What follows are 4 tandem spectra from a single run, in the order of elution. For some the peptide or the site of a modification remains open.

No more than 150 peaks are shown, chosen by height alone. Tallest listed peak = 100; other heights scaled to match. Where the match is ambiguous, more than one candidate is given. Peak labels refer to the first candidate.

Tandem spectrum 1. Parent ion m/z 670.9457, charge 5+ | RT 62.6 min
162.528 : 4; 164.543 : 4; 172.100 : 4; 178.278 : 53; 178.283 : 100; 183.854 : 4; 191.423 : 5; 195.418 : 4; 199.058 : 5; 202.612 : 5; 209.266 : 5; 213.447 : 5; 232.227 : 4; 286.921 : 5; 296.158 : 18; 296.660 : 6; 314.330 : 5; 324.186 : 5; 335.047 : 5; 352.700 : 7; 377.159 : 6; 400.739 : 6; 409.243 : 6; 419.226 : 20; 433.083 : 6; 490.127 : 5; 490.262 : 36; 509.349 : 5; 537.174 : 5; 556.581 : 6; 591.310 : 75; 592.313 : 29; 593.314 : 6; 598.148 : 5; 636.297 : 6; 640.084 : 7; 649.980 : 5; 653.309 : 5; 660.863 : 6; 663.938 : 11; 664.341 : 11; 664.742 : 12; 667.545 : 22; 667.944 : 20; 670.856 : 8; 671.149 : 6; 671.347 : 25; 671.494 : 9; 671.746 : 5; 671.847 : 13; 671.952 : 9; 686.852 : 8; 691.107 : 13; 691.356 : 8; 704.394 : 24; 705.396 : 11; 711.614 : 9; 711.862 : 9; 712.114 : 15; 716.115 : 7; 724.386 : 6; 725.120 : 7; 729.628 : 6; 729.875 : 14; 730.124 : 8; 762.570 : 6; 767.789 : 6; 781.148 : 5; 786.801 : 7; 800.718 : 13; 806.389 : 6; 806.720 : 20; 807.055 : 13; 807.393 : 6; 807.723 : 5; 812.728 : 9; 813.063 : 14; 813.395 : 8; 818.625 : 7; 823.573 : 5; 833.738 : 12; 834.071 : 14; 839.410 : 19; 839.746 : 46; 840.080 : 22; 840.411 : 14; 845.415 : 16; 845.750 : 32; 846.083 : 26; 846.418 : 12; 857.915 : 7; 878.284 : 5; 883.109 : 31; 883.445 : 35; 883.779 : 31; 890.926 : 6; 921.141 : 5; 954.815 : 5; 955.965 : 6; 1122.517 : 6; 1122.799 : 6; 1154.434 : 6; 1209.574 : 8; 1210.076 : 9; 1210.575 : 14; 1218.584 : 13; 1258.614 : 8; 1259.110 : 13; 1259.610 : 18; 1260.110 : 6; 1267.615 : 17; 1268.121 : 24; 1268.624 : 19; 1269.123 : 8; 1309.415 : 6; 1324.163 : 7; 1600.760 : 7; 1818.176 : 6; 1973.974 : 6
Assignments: y4 at 419.226, y5 +A at 490.262, y6 +T at 591.310, y6(2+) at 296.158, y7 +I at 704.394, y7(2+) at 352.700, y8(2+) +L at 409.243, b22(2+) at 1267.615, b22(3+) at 845.415, b23(2+) +L at 1324.163, b23(3+) at 883.109, b16-NH3(2+) at 955.965, b21-NH3(2+) at 1209.574, b22-H2O(2+) at 1258.614, p-NH3(5+) at 667.545, y6(2+)+i at 296.660, y6+i at 592.313, y6+2i at 593.314, y7+i at 705.396, b22(3+)+i at 845.750, b22(3+)+2i at 846.083, b22(3+)+3i at 846.418, b23(3+)+i at 883.445, b23(3+)+2i at 883.779, b21-NH3(2+)+i at 1210.076, b21-NH3(2+)+2i at 1210.575, b22-H2O(2+)+i at 1259.110, b22-H2O(2+)+2i at 1259.610, b22-H2O(2+)+3i at 1260.110, b22(2+)+i at 1268.121, b22(2+)+2i at 1268.624, b22(2+)+3i at 1269.123
Possible peptides:
1. QHDELRPITFDLDFISHPEGSVLITAGNTK (prob. 60%)

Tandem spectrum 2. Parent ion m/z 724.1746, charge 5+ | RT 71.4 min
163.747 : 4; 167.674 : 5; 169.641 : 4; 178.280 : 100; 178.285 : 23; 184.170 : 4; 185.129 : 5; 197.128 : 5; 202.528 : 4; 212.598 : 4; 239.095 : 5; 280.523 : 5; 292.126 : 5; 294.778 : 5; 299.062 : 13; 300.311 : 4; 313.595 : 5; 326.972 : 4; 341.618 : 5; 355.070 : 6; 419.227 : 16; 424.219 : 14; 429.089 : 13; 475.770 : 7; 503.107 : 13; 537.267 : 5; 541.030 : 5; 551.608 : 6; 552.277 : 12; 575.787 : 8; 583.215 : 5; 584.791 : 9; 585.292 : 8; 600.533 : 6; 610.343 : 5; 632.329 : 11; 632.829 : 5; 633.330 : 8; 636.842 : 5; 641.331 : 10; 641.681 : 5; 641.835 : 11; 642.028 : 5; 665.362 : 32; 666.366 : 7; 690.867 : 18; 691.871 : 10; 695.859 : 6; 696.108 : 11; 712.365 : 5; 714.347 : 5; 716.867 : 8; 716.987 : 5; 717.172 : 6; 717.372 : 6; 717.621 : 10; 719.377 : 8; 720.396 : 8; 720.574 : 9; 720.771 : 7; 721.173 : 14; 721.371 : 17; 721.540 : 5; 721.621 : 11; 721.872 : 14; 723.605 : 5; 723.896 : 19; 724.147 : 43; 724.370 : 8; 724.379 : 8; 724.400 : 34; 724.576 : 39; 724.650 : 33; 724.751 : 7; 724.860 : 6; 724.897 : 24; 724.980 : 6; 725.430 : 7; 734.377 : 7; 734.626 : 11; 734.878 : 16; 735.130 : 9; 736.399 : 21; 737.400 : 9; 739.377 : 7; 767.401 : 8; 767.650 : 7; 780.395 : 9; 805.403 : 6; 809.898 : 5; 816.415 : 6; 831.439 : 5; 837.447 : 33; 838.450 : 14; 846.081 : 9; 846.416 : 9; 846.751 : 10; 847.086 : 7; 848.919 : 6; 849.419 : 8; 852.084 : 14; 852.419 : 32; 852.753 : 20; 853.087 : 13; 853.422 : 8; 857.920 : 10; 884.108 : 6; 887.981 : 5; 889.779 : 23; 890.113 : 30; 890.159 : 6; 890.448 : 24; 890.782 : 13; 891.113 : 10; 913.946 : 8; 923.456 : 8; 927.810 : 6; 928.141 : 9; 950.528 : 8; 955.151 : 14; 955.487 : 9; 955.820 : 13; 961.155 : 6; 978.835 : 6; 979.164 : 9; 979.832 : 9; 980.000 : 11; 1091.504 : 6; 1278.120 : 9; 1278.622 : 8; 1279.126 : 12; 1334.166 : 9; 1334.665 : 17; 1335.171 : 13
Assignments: y3 +YNK at 424.219, y4 +Q at 552.277, y5 +I at 665.362, y6 +A at 736.399, y7 +T at 837.447, y7(2+) at 419.227, y8 +I at 950.528, y8(2+) at 475.770, b2 +LA at 185.129, b10(2+) at 584.791, b11(2+) +I at 641.331, b12(2+) +V at 690.867, b13(2+) +G at 719.377, b15(2+) +DG at 805.403, b15(3+) at 537.267, b16(2+) +S at 848.919, b20(3+) at 734.377, b23(3+) +HSE at 852.084, b24(2+) +L at 1334.166, b24(3+) at 889.779, b26(3+) +IT at 961.155, b10-H2O(2+) at 575.787, b11-H2O(2+) at 632.329, b17-NH3(2+) at 913.946, p-H2O(5+) at 720.574, p-NH3(5+) at 720.771, b10(2+)+i at 585.292, b11-H2O(2+)+i at 632.829, b11(2+)+i at 641.835, y5+i at 666.366, y6+i at 737.400, y7+i at 838.450, b16(2+)+i at 849.419, b23(3+)+i at 852.419, b23(3+)+2i at 852.753, b23(3+)+3i at 853.087, b24(3+)+i at 890.113, b24(3+)+2i at 890.448, b24(3+)+3i at 890.782, b24(2+)+i at 1334.665, b24(2+)+2i at 1335.171
Possible peptides:
1. LAHPDREVYSIVGDGSFLMLHSELITAIQYNK (prob. 90%)
Explained intensity: 36%; Cleavages seen: 15 of 31; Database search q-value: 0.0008

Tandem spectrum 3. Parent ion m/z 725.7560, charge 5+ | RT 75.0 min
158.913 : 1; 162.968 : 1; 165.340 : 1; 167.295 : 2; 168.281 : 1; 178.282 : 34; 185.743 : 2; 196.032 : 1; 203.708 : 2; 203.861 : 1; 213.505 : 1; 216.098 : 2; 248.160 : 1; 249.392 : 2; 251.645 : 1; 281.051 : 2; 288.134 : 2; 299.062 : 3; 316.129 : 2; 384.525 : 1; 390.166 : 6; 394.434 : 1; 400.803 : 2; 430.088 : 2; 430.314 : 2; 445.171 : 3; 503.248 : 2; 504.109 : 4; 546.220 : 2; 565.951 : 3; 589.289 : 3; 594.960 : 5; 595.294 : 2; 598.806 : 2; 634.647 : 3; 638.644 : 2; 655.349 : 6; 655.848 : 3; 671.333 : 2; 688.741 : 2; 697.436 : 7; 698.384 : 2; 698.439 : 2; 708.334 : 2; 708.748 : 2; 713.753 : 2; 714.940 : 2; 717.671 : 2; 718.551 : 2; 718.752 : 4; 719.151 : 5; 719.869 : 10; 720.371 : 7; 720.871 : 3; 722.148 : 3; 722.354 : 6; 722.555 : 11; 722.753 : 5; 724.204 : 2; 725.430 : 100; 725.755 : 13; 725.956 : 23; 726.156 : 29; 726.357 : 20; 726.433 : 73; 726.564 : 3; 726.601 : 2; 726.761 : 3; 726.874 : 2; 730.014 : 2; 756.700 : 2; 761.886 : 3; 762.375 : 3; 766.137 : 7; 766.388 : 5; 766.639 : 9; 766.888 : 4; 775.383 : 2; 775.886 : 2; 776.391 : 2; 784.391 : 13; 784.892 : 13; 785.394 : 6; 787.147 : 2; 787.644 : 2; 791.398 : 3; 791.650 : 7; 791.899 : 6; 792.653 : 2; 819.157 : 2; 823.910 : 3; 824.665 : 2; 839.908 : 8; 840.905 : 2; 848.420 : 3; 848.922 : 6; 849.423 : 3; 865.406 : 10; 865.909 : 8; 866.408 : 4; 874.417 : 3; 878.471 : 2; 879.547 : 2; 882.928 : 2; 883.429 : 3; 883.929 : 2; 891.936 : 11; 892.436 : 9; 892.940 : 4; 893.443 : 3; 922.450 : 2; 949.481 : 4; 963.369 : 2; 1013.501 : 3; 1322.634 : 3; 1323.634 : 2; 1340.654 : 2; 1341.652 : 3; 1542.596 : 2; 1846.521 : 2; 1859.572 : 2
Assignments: y2 +TK at 248.160, y6 at 698.384, y10(2+) at 598.806, y11(2+) +L at 655.349, y12(2+) +E at 719.869, y13(2+) +E at 784.391, y14(2+) +Q at 848.420, y14(3+) at 565.951, y15(2+) +S at 891.936, y15(3+) at 594.960, y19(3+) at 762.375, b12 at 1340.654, b15(2+) +PYE at 865.406, y13-H2O(2+) at 775.383, y14-NH3(2+) at 839.908, y15-H2O(2+) at 882.928, y15-NH3(2+) at 883.429, b3-H2O at 316.129, b4-H2O at 445.171, b5-H2O at 546.220, b12-H2O at 1322.634, p-H2O(5+) at 722.148, p-NH3(5+) at 722.354, p(5+) at 725.755, int EPY at 390.166, int LEPY at 503.248, y15(3+)+i at 595.294, y11(2+)+i at 655.848, y12(2+)+i at 720.371, y12(2+)+2i at 720.871, p-NH3(5+)+i at 722.555, p-NH3(5+)+2i at 722.753, p(5+)+i at 725.956, p(5+)+2i at 726.156, p(5+)+3i at 726.357, y13-H2O(2+)+i at 775.886, y13-H2O(2+)+2i at 776.391, y13(2+)+i at 784.892, y13(2+)+2i at 785.394, b15(2+)+i at 865.909, b15(2+)+2i at 866.408, y15-NH3(2+)+i at 883.929, y15(2+)+i at 892.436, y15(2+)+2i at 892.940, y15(2+)+3i at 893.443, b12-H2O+i at 1323.634, b12+i at 1341.652
Possible peptides:
1. EGFETGLNIHLEPYELSQEELDFVHHLAETK (prob. 90%)
Explained intensity: 42%; Cleavages seen: 10 of 30; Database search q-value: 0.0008

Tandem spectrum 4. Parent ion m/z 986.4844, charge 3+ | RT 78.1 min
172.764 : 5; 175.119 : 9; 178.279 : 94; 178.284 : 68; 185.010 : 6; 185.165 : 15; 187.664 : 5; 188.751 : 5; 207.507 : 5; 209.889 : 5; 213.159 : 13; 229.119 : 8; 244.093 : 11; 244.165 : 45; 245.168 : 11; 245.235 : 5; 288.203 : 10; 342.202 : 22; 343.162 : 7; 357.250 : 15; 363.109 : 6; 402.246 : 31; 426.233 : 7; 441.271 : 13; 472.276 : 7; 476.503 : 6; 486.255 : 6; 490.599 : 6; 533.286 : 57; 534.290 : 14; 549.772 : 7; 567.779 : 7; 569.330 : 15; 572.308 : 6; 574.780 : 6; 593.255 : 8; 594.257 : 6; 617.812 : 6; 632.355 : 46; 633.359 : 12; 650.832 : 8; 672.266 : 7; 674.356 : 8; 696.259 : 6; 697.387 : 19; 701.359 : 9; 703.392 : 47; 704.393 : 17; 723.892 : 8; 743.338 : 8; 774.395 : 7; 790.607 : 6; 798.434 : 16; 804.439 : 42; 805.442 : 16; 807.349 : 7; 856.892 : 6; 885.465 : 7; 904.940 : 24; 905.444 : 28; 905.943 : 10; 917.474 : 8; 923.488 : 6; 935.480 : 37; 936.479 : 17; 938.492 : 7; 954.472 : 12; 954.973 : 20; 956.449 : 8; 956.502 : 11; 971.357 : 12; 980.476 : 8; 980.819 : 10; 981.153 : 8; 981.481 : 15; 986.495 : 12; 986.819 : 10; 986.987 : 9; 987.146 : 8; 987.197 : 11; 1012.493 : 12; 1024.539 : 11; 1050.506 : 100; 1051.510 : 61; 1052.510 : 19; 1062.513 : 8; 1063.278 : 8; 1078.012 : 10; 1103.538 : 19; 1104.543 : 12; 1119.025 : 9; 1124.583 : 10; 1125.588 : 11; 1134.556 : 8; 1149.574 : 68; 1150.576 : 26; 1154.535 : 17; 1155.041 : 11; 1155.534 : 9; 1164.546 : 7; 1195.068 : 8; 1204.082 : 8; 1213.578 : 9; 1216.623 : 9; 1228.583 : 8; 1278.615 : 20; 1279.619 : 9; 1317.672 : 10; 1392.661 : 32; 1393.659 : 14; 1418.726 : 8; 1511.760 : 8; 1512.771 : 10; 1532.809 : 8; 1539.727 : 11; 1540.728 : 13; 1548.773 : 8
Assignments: y1 +R at 175.119, y2 +L at 288.203, y3 +N at 402.246, y4 +M at 533.286, y5 +V at 632.355, y6 +A at 703.392, y7 +T at 804.439, y8 +M at 935.480, y9 +D at 1050.506, y10 +V at 1149.574, y11 +E at 1278.615, y12 +N at 1392.661, y13 +F at 1539.727, y21(2+) at 1195.068, b2 +LV at 213.159, b3 +E at 342.202, b4 +V at 441.271, b5 +Q at 569.330, b6 +Q at 697.387, b7 +T at 798.434, b8 +S at 885.465, b9 +A at 956.502, b10 +M(ox) at 1103.538, b11 +L at 1216.623, b12 +T at 1317.672, b13 +T at 1418.726, y8-H2O at 917.474, b9-H2O at 938.492, b14-NH3 at 1548.773, a2 at 185.165, p-H2O(3+) at 980.476, int VE at 229.119, int NE at 244.093, int NEV at 343.162, y4+i at 534.290, y5+i at 633.359, y6+i at 704.393, y7+i at 805.442, y8+i at 936.479, p-H2O(3+)+i at 980.819, p-H2O(3+)+2i at 981.153, p-H2O(3+)+3i at 981.481, y9+i at 1051.510, y9+2i at 1052.510, b10+i at 1104.543, y10+i at 1150.576, y11+i at 1279.619, y12+i at 1393.659, y13+i at 1540.728
Possible peptides:
1. LVEVQQTSAM(ox)LTTFNEVDMTAVMNLR (prob. 99%)
Explained intensity: 56%; Cleavages seen: 24 of 25; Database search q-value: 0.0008

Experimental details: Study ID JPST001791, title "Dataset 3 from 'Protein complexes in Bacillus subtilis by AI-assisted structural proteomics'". This one is from Bacillus subtilis subsp. subtilis str. 168. Cells crosslinked in suspension with DSSO, lysed; soluble proteome fractionated by protein SEC into pools; tryptic digestion; crosslinked peptides enriched by SCX and separated by peptide SEC; Orbitrap Fusion Lumos or Q Exactive HF LC-MS/MS. Sample conditions: strain: 168; material: cells, soluble proteome; treatment: in-cell crosslinking with DSSO; extract: crosslinked peptides enriched by cation exchange and size exclusion chromatography. The peptides result from digestion with trypsin. The measurements were made on Orbitrap Fusion Lumos.